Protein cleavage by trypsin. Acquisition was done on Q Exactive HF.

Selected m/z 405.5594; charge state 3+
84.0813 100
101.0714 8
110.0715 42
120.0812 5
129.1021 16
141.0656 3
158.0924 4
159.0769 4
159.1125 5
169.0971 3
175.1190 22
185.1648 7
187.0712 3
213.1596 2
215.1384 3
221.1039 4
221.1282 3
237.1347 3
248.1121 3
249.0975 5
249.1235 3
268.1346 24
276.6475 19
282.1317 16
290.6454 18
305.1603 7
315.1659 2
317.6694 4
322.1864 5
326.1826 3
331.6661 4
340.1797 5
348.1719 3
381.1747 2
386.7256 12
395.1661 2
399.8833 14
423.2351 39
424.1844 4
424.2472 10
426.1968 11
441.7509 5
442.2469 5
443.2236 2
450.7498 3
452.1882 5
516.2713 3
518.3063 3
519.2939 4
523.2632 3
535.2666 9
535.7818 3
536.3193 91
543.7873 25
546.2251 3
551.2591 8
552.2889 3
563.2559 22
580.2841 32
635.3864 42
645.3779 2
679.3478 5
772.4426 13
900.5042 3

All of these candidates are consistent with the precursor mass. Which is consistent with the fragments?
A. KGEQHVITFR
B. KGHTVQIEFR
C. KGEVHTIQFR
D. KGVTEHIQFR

KGEQHVITFR, candidate A.

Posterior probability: 99%
Assigned peaks:
ion	m/z
imm. K-NH3	84.0813
y(4)	536.3193
y(5)	635.3864
imm. H	110.0715
y(3)	423.2351
b(5)	580.2841
y(9)++	543.7873
y(1)	175.1190
b(5)-NH3	563.2559
b(5)++	290.6454
b(5)-NH3++	282.1317
precursor-NH3+++	399.8833
y(6)	772.4426
y(6)++	386.7256
b(4)-NH3	426.1968
imm. Q	101.0714
y(2)-NH3	305.1603
int. VI-CO	185.1648
y(7)-NH3++	442.2469
y(7)-H2O++	441.7509
int. GEQH	452.1882
imm. F	120.0812
y(2)	322.1864
b(6)	679.3478
b(6)++	340.1797
int. GE-CO	159.0769
b(6)-NH3++	331.6661
y(1)-NH3	158.0924
y(4)-NH3	519.2939
int. HV	237.1347
a(5)	552.2889
int. TF-CO	221.1282
y(7)	900.5042
y(4)-H2O	518.3063
int. GE	187.0712
int. IT	215.1384
int. TF	249.1235
y(7)++	450.7498
b(2)-NH3	169.0971
b(3)	315.1659
b(4)	443.2236
int. EQH	395.1661
int. VI	213.1596